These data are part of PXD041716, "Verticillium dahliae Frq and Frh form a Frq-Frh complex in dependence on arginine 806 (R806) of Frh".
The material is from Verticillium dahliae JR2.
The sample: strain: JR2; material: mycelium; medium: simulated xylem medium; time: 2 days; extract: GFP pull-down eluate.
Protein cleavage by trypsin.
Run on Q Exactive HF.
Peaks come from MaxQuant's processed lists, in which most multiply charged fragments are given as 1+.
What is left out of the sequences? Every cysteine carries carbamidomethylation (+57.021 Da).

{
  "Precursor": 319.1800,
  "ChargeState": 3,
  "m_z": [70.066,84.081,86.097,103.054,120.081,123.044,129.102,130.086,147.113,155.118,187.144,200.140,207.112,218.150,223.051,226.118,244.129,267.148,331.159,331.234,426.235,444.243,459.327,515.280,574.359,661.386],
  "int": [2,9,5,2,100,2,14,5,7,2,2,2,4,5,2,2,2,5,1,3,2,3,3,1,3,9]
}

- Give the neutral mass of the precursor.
  The m/z less the proton mass (1.00728), all multiplied by 3, is 954.518 Da.

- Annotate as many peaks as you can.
  147.113 [y1 +K] | 218.150 [y2 +A] | 331.234 [y3 +I] | 459.327 [y4 +K] | 574.359 [y5 +D] | 661.386 [y6 +S] | 129.102 [y1-H2O] | 130.086 [y1-NH3] | 200.140 [y2-H2O] | 267.148 [a2] | 244.129 [int(DK)] | 331.159 [int(SDK)] | 444.243 [int(SDKI)] | 84.081 [immonium K-NH3] | 86.097 [immonium L/I] | 120.081 [immonium F]

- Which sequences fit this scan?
  1) FFSDKIAK, probability 99%